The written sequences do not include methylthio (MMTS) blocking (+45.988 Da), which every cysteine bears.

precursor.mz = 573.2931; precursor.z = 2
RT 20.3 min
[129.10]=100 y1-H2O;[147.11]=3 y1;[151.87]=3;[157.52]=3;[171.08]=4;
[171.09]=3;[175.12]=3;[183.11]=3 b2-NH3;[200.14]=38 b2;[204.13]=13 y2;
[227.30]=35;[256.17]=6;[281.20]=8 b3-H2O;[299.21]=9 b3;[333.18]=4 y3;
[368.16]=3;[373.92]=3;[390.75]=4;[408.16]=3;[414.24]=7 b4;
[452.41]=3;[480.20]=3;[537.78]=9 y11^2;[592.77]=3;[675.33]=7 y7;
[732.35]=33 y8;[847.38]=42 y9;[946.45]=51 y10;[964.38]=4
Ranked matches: {"AKVDGPSSAEGK": "99%"}
Mods: none
Formula: C47H80N14O19
Precursor mass error: -0.7 ppm
Explained intensity: 80%
Bond coverage: 8 of 11
Precursor neutral mass: 1144.572 Da
Cleavage: one end was not made by the enzyme
Stretches of unproven order: P6-A9

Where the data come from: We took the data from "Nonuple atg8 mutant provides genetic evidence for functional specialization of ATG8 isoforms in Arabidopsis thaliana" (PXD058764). The biological source of the sample is Arabidopsis thaliana. Conditions of this sample: strain: Col-0; material: seedlings, 7-day-old; extract: streptavidin pull-down of biotinylated proteins, on-bead trypsin digest. Cleaved with trypsin. These are HCD spectra acquired on Orbitrap Exploris 480.